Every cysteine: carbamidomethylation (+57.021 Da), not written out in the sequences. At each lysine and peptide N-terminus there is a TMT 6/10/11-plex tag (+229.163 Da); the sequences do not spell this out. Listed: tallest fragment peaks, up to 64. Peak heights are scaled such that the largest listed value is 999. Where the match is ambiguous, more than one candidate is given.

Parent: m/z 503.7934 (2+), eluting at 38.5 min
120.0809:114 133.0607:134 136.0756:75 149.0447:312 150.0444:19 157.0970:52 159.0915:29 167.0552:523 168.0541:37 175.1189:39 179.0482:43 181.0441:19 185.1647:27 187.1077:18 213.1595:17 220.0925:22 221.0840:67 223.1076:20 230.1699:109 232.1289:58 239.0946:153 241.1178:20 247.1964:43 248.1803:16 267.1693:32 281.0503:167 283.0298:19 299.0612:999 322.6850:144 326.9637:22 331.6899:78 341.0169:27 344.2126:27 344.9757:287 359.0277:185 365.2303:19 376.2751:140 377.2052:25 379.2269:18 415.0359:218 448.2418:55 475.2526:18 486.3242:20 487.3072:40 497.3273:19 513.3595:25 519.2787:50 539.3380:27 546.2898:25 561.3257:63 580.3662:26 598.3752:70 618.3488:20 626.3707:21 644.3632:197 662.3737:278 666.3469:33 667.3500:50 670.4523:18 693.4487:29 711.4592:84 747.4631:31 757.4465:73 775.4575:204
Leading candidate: M(ox)ALTLVGG (0.99)
Elemental formula: C41[13C]4H80N9[15N]O13S
Calculated mass: 1005.5732 Da
Precursor mass error: -0.9 ppm
Matched intensity: 24%
Protein match: Flagellin (DQK91_13345, A0A6P1ZGJ6)
Organism: Oceanidesulfovibrio marinus
Order not shown by the fragments: none
Peak labels: 133.0607 (y2), 230.1699 (whole tag), 232.1289 (y3), 377.2052 (b1), 448.2418 (b2), 497.3273 (b3-CH4SO), 561.3257 (b3), 598.3752 (b4-CH4SO), 644.3632 (b4-H2O), 662.3737 (b4), 711.4592 (b5-CH4SO), 747.4631 (a5), 757.4465 (b5-H2O), 775.4575 (b5)

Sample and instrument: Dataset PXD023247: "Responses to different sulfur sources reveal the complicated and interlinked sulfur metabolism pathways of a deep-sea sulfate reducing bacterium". Taxon: Oceanidesulfovibrio marinus. Experimental condition: run type: fraction series; strain: CS1; material: cells. The protein sample was treated with trypsin for digestion. Instrument = Q Exactive Plus; fragmentation = HCD.